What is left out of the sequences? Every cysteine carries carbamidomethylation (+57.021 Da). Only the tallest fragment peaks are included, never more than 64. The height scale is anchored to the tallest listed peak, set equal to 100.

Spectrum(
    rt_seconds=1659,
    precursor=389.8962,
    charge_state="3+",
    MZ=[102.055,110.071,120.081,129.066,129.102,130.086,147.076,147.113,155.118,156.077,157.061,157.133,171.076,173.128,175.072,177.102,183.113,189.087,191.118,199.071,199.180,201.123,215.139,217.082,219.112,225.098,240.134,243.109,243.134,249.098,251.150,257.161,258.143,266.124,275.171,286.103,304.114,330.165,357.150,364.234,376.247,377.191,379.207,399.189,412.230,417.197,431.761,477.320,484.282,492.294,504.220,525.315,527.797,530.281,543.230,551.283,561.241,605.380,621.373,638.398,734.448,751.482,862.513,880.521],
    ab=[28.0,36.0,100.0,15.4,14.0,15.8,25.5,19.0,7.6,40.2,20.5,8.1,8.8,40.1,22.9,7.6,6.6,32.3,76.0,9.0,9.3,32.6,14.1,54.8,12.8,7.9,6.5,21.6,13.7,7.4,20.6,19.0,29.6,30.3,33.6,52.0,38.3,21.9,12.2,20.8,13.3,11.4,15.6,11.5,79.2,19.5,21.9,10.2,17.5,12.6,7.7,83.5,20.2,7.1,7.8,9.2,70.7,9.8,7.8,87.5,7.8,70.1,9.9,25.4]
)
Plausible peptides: {"LSSELLLHQK": "99%"}
PTMs: none
Calculated mass: 1166.6659 Da
Precursor mass error: +0.7 ppm
Share of listed intensity explained: 71%
Backbone bonds with an ion: 9 of 9
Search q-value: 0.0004
Neutral mass: 1166.667 Da
Order taken from the database: none
Peak assignments: 102.055 (Imm-E), 110.071 (Imm-H), 129.102 (y1-H2O), 130.086 (y1-NH3), 147.076 (int(SS-CO)), 147.113 (y1), 157.061 (int(SS-H2O)), 173.128 (a2), 175.072 (int(SS)), 183.113 (b2-H2O), 189.087 (int(SE-CO)), 199.071 (int(SE-H2O)), 201.123 (b2), 215.139 (int(EL-CO)), 217.082 (int(SE)), 243.134 (int(EL)), 251.150 (int(LH)), 257.161 (y2-H2O), 258.143 (y2-NH3), 266.124 (int(HQ)), 275.171 (y2), 286.103 (int(SSE-H2O)), 304.114 (int(SSE)), 330.165 (int(SEL)), 364.234 (int(LLH)), 376.247 (y6++), 379.207 (int(LHQ)), 399.189 (b4-H2O), 412.230 (y3), 417.197 (b4), 431.761 (y7-H2O++), 477.320 (int(LLLH)), 484.282 (y8++), 492.294 (int(LLHQ)), 525.315 (y4), 527.797 (y9++), 530.281 (b5), 621.373 (y5-NH3), 638.398 (y5), 751.482 (y6), 862.513 (y7-H2O), 880.521 (y7)

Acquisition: The sample: run type: standard; material: synthetic tryptic peptide pool. The instrument was Orbitrap Fusion ETD, and the fragmentation method was HCD. Sample: chemically synthesised peptides.